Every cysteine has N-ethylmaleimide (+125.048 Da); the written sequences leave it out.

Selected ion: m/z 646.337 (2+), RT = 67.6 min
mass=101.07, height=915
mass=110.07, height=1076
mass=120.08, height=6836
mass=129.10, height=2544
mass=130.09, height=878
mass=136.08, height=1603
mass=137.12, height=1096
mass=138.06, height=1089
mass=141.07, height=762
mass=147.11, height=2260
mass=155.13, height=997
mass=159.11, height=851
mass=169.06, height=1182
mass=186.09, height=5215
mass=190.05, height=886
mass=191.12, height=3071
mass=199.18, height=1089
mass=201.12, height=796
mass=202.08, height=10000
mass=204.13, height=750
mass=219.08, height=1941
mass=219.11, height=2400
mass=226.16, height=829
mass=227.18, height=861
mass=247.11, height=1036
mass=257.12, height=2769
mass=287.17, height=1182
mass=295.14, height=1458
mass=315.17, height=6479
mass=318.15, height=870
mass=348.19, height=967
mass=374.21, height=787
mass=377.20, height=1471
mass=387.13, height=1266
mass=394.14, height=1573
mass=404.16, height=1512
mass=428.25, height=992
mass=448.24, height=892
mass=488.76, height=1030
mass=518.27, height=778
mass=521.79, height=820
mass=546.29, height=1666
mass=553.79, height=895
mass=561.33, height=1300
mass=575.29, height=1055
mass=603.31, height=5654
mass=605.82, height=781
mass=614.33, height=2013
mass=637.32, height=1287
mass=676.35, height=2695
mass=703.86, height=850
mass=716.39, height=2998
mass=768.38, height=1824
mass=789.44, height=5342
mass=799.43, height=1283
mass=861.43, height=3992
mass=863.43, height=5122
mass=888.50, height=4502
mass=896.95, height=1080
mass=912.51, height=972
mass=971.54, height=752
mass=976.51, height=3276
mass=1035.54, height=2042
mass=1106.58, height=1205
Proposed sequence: ANAM[+15.9949]VIDLATEK 0.90
PTMs: oxidation on M4
Formula: C54H94N14O20S
Calculated mass: 1290.6490 Da
Intensity explained: 34%
From protein: GH01188p (Dmel\CG5886, Q9VBL3)
Organism: Drosophila melanogaster
Neutral mass: 1290.659 Da
Stretches of unproven order: A1-N2, T10-E11
Explained peaks: y1-H2O (129.10), y1-NH3 (130.09), y1 (147.11), b2-NH3 (169.06), b2 (186.09), b3 (257.12), AM[+15.9949]V internal (318.15), y3 (377.20), b4-NH3 (387.13), b4 (404.16), y4 (448.24), y9 2+ (518.27), y10-CH4SO 2+ (521.79), y10 2+ (553.79), y5 (561.33), precursor-CH4SO 2+ (614.33), y6 (676.35), y7 (789.44), y8 (888.50), y9-CH4SO (971.54), y9 (1035.54), y10 (1106.58)

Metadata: The analysed material came from Drosophila melanogaster. Recorded for this sample: strain: S2R+; material: cells; silac mix: Hakai knockdown (heavy) vs lacZ control knockdown (light), forward. Enzyme: trypsin. Measured on Q Exactive Plus (HCD).